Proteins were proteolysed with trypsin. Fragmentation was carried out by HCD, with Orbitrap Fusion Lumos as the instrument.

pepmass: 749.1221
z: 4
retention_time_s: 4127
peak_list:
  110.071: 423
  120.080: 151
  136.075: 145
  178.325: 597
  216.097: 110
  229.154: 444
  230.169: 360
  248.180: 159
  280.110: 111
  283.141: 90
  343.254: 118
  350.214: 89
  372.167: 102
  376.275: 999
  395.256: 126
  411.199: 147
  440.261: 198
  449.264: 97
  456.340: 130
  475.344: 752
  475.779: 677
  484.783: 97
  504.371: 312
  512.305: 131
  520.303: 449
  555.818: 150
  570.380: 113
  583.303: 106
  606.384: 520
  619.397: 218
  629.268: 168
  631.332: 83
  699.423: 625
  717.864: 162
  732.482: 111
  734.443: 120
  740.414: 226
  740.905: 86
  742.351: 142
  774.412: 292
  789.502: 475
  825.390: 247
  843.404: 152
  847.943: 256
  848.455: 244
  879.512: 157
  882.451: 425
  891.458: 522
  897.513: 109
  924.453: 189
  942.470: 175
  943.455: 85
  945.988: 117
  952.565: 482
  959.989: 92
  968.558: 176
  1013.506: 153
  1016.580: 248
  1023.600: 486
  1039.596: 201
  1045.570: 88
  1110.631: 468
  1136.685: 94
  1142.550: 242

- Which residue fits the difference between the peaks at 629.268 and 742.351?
  Peak-to-peak difference 113.083; matches leucine or isoleucine (L/I), residue mass 113.084.

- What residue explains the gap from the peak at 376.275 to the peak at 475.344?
  The spacing comes out at 99.069. That corresponds to valine (V), residue mass 99.068.

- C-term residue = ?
  K, that is, lysine.

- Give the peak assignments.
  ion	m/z
y1+ +K[TMT6plex]	376.275
y2+ +V	475.344
y3+ +M	606.384
y4+ +Q	734.443
y7+ +PAN	1016.580
b3+ +AYH	372.167
b5+ +EQ	629.268
b6+ +L	742.351
b7+ +T	843.404
b8+ +V	942.470
b9+ +A	1013.506
b10+ +E	1142.550
y10-H2O++	717.864
b7-H2O+	825.390
b8-H2O+	924.453
int PAN	283.141
int PANQ	411.199
immonium H	110.071
immonium F	120.080
immonium Y	136.075
cleaved tag	230.169

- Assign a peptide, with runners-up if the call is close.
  {"AYHEQLTVAEITNAC[Carbamidomethyl]FEPANQMVK[TMT6plex]": "99%"}

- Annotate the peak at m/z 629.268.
  Peak at m/z 629.268, assigned b5+: the first 5 residues (AYHEQ), charge 1+.

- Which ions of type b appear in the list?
  b3, b5, b6, b7, b8, b9 and b10.

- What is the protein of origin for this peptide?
  Tubulin alpha-1C chain (TUBA1C, Q9BQE3), residues 281 to 304.

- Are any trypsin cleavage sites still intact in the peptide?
  No missed cleavages.